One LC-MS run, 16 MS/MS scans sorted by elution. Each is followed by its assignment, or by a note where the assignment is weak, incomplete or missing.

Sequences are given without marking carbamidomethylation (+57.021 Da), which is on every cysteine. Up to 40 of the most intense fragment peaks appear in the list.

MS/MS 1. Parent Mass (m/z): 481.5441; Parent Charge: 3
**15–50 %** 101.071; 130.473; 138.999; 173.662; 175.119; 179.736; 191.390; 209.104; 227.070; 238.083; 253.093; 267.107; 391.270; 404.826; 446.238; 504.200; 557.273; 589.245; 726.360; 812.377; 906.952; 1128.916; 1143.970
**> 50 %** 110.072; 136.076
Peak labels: 175.12 is y1, 446.24 is y4, 253.09 is b2, 504.20 is b4, 557.27 is y5-NH3, 101.07 is imm(Q), 110.07 is imm(H), 136.08 is imm(Y)
Interpretation: DHHNYNSQSSPR via the M+1 peak (prob. 45%) or DHHNYN(+0.98)SQSSPR (prob. 10%) or another sequence or form (prob. 45%)
A deamidated peptide is hard to tell from a heavier isotope of the unmodified one.

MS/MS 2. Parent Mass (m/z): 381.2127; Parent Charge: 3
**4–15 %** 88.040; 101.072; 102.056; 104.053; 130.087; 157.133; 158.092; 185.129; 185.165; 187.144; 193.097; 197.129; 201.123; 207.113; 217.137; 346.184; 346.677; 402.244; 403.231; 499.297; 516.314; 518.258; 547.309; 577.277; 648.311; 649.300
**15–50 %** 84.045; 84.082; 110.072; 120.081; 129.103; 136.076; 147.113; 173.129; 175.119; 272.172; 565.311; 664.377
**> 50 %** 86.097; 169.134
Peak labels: 175.12 is y1, 346.18 is y5++, 158.09 is y1-NH3, 84.05 is imm(E-H2O), 86.10 is imm(L/I), 102.06 is imm(E), 110.07 is imm(H)
Interpretation: THIVHELHR (prob. 20%) or RDVPPDTITK (prob. 5%) or another sequence or form (prob. 75%)
More than one sequence is compatible with the scan.

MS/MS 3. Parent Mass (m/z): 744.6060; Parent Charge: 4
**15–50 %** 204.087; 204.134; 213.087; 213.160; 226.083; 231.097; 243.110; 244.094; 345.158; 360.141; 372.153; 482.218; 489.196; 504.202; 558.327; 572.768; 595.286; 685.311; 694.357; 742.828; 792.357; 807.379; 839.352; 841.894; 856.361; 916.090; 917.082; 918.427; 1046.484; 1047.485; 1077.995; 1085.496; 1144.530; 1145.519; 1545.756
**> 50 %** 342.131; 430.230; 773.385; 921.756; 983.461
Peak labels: 204.13 is y2, 430.23 is y4, 558.33 is y5, 1046.48 is y9, 685.31 is y12++, 742.83 is y13++, 792.36 is y14++, 841.89 is y15++, 921.76 is y25+++, 213.16 is b2, 345.16 is internal ICA, 482.22 is internal CAIH, 1047.49 is y9 isotope
Interpretation: VICAIHQN(+0.98)GGLEVVDEGHCQAEKPEGK (prob. 70%) or another sequence or form (prob. 30%)

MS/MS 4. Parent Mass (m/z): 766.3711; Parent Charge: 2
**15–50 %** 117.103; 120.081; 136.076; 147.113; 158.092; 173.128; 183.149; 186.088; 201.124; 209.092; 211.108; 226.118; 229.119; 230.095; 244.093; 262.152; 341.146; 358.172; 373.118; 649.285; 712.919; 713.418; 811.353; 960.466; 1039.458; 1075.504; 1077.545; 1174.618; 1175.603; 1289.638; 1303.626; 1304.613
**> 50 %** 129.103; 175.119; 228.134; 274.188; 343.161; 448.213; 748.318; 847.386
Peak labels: 175.12 is y1, 262.15 is y2, 448.21 is y4, 748.32 is y7, 847.39 is y8, 960.47 is y9, 1075.50 is y10, 1303.63 is y12, 228.13 is b2, 343.16 is b3, 158.09 is y1-NH3, 211.11 is b2-NH3
Interpretation: VQDIDLVANDGESR via the M+1 peak (prob. 90%)

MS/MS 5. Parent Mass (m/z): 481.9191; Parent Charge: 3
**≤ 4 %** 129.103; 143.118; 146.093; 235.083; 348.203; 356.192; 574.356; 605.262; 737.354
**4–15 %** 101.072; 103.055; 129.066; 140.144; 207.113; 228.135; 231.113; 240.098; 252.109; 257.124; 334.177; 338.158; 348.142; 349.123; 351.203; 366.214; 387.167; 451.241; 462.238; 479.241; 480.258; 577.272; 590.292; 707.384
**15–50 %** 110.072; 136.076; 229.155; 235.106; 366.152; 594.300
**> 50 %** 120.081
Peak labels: 229.16 is y2, 366.21 is y3, 480.26 is y4, 594.30 is y5, 707.38 is y6, 235.11 is b2, 334.18 is b3, 462.24 is b4, 590.29 is b5, 737.35 is b6, 348.20 is y3-H2O, 577.27 is y5-NH3, 207.11 is a2, 228.14 is internal VQ, 252.11 is internal NH, 257.12 is internal QQ, 356.19 is internal VQQ, 366.15 is internal NNH, 101.07 is imm(Q), 110.07 is imm(H), 120.08 is imm(F), 136.08 is imm(Y)
Interpretation: YAVQQFLNNHPL (prob. 99%)

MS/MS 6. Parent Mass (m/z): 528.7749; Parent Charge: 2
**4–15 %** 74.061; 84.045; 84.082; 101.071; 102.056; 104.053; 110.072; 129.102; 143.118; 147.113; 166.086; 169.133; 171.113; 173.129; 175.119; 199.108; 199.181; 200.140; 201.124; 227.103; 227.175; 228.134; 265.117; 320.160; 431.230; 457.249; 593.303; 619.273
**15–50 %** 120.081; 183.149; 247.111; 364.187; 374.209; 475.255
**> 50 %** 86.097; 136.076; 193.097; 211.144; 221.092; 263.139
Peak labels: 166.09 is y1, 263.14 is y2, 364.19 is y3, 221.09 is b2, 320.16 is b3, 193.10 is a2, 171.11 is internal TP-CO, 183.15 is internal PL-CO, 199.11 is internal TP, 211.14 is internal PL, 265.12 is internal YT, 374.21 is internal PLY, 475.26 is internal PLYT, 74.06 is imm(T), 86.10 is imm(L/I), 120.08 is imm(F), 136.08 is imm(Y)
Interpretation: GYVPLYTPF (prob. 95%)

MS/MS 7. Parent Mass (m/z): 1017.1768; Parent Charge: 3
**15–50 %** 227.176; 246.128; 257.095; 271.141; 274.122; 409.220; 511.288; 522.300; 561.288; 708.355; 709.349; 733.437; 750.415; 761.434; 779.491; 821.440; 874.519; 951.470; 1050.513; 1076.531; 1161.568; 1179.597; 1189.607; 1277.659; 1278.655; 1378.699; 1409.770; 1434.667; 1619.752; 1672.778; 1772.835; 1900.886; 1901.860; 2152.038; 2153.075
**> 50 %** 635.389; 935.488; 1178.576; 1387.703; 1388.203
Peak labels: 409.22 is y3, 522.30 is y4, 635.39 is y5, 750.42 is y6, 821.44 is y7, 935.49 is y8, 1050.51 is y9, 1178.58 is y10, 1277.66 is y11, 1772.84 is y15, 1900.89 is y17, 1387.70 is y26++, 274.12 is b2, 1161.57 is y10-NH3, 1378.70 is y26-H2O++, 246.13 is a2, 227.18 is internal II, 511.29 is internal PTAAGI, 1278.66 is y11 isotope, 1388.20 is y26++ isotope
Interpretation: LCPTAAGIIHLGATSCFVQDNADLIAYR via the M+2 peak (prob. 90%)

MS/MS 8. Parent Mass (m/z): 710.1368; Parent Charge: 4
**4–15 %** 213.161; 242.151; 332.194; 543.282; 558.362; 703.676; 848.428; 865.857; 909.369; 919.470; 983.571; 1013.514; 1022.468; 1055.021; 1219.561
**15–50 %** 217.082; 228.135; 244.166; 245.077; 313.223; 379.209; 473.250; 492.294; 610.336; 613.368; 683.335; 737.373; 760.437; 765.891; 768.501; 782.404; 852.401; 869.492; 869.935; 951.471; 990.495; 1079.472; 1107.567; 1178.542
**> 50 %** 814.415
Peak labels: 332.19 is y4, 683.34 is y7, 782.40 is y8, 919.47 is y9, 990.50 is y10, 765.89 is y15++, 814.42 is y16++, 543.28 is y16+++, 228.14 is b3, 869.49 is b8, 869.94 is y17-NH3++, 610.34 is b6-H2O
Interpretation: LGGIWTLQLVQPPGLCLAHVYSTGGAK via the M+1 peak (prob. 90%)

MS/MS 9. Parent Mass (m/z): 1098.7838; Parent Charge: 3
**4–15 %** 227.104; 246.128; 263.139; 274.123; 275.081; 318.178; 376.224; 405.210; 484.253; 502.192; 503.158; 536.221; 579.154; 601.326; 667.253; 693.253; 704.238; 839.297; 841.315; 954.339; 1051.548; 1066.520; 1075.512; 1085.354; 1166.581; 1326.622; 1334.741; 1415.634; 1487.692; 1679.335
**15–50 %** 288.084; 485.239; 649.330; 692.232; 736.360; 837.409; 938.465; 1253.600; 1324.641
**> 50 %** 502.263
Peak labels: 318.18 is y3, 405.21 is y4, 502.26 is y5, 649.33 is y6, 736.36 is y7, 837.41 is y8, 938.47 is y9, 1051.55 is y10, 1166.58 is y11, 1253.60 is y12, 1324.64 is y13, 1487.69 is y14, 288.08 is b3, 579.15 is b5, 692.23 is b6, 839.30 is b7, 954.34 is b8, 1085.35 is b9, 484.25 is y5-H2O, 485.24 is y5-NH3, 227.10 is internal PE, 246.13 is internal CL-CO, 274.12 is internal CL, 275.08 is internal NC, 536.22 is internal CLFD
Interpretation: DGDMCLFDMGPEYNCYASDITTSFPSNGK via the M+2 peak (prob. 95%)

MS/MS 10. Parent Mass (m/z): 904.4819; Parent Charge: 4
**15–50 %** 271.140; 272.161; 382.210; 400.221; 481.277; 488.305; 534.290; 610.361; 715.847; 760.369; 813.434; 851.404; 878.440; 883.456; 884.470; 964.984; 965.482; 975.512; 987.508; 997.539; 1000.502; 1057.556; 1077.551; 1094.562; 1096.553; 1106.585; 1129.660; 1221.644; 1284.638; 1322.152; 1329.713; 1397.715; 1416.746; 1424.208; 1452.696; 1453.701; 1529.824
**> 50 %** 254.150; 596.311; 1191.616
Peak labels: 488.31 is y4, 1129.66 is y10, 1329.71 is y12, 1416.75 is y13, 1529.82 is y14, 272.16 is b3, 254.15 is b3-H2O, 1096.55 is b11-NH3, 1284.64 is b25-H2O++, 271.14 is internal GNV
Interpretation: LSALGNVIACNDHVAIVHAEISAETEQALVEVLK via the M+1 peak (prob. 50%) or another sequence or form (prob. 50%)

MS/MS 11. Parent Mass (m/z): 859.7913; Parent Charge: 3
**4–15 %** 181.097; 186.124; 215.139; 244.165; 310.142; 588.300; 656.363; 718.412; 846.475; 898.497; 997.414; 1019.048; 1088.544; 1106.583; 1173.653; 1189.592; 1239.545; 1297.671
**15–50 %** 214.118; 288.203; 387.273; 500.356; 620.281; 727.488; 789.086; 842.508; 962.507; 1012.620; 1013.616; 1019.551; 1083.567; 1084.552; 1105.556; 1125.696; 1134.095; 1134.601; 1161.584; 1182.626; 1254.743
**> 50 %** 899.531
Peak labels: 288.20 is y2, 387.27 is y3, 500.36 is y4, 727.49 is y6, 842.51 is y7, 899.53 is y8, 1012.62 is y9, 1125.70 is y10, 1254.74 is y11, 962.51 is y16++, 1019.05 is y17++, 1083.57 is y18++, 1134.10 is y19++, 1182.63 is y20++, 214.12 is b2, 186.12 is a2, 1013.62 is y9 isotope, 1019.55 is y17++ isotope, 1134.60 is y19++ isotope
Interpretation: VNPTELEQYNIEILGDNLIVIR, carrying a sodium ion in place of a proton (+21.982 Da) at an undetermined site (prob. 90%)

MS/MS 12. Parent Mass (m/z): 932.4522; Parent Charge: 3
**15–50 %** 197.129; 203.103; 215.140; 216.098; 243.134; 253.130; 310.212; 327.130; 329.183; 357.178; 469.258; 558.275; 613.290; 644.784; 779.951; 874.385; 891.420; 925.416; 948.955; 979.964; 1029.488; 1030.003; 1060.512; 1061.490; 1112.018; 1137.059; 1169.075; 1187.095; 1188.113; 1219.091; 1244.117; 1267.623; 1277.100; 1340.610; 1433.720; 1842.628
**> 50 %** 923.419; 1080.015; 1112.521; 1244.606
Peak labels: 469.26 is y3, 644.78 is y9++, 923.42 is y14++, 979.96 is y15++, 1061.49 is y16++, 1112.02 is y17++, 1219.09 is y19++, 1340.61 is y21++, 243.13 is b2, 357.18 is b3, 891.42 is y14-CH4SO++, 1029.49 is y16-CH4SO++, 1080.02 is y17-CH4SO++, 215.14 is a2, 329.18 is a3, 1112.52 is y17++ isotope
Interpretation: IENTLTYIVTELDEM(+15.99)EREEFFR via the M+2 peak (prob. 90%)

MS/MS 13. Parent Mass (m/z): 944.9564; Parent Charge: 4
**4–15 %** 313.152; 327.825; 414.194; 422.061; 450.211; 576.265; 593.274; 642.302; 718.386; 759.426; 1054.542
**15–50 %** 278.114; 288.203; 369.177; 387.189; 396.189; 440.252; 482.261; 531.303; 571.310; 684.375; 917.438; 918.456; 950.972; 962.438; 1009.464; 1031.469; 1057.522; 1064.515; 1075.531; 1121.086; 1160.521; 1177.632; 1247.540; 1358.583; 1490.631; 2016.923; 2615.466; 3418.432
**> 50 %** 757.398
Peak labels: 288.20 is y2, 531.30 is y4, 757.40 is y6, 917.44 is y7, 1031.47 is y8, 1160.52 is y9, 1247.54 is y10, 1490.63 is y12, 2016.92 is y17, 387.19 is b4, 571.31 is b6, 718.39 is b7, 962.44 is b9, 1075.53 is b10, 450.21 is y7-H2O++, 1358.58 is y11-NH3, 369.18 is b4-H2O, 482.26 is b5-H2O, 1057.52 is b10-H2O, 313.15 is internal QPS, 440.25 is internal PTLQ, 684.38 is internal PFPTLQ
Interpretation: DLGTIAFEDIPFPTLQPSQTIDQSENCPEGWIR via the M+2 peak (prob. 75%) or DLGTIAFEDIPFPTLQPSQ(+0.98)TIDQSENCPEGWIR via the M+1 peak (prob. 10%) or another sequence or form (prob. 15%)
A deamidated peptide is hard to tell from a heavier isotope of the unmodified one.

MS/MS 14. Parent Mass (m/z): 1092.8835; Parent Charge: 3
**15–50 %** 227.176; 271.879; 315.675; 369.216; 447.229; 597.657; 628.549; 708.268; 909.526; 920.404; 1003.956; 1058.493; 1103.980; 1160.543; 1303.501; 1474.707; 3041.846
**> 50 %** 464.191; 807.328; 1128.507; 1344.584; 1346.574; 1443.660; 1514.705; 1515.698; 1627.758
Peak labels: 464.19 is y3, 708.27 is y5, 807.33 is y6, 920.40 is y7, 1128.51 is y9, 1344.58 is y11, 1443.66 is y12, 1514.71 is y13, 1627.76 is y14, 1160.54 is y20++, 227.18 is b2, 1515.70 is y27-H2O++
Interpretation: LLTTALDNITTLDDFLAVSEAHIVEDCER via the M+2 peak (prob. 85%) or another sequence or form (prob. 15%)

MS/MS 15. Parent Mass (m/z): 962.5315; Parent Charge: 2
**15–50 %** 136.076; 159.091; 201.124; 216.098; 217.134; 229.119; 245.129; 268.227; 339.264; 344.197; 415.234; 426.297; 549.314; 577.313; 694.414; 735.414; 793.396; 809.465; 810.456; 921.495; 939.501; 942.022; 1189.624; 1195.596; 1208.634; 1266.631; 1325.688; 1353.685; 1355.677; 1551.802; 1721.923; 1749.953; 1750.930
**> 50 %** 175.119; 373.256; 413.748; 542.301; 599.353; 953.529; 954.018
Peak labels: 175.12 is y1, 373.26 is y3, 599.35 is y5, 542.30 is y9++, 793.40 is y14++, 268.23 is b1, 339.26 is b2, 426.30 is b3, 1551.80 is b13, 1749.95 is b15, 809.47 is y7-NH3, 1195.60 is y10-NH3, 1266.63 is y11-NH3, 1353.69 is y12-NH3, 694.41 is b6-H2O, 953.53 is p-H2O++, 954.02 is p-NH3++, 201.12 is internal EV-CO, 216.10 is internal SQ, 229.12 is internal EV
Interpretation: (+210.20)-GASQSAEQEARPEVVR (prob. 40%) or another sequence or form (prob. 60%)

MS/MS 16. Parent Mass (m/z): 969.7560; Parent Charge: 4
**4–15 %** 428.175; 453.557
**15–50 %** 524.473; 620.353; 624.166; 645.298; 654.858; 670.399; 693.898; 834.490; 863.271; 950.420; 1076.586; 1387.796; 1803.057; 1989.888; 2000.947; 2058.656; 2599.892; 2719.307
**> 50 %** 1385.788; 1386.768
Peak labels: 620.35 is y5, 834.49 is y7, 1076.59 is y9, 1385.79 is y12, 428.18 is internal PSDQ
Interpretation: QLPSDQFVDELNSALFSQNNQIPLVNQTIFALNR via the M+2 peak (prob. 55%) or another sequence or form (prob. 45%)

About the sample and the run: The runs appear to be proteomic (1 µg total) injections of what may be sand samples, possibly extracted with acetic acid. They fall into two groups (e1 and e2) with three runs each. Proteolytic enzyme: trypsin. Fragmentation type: HCD.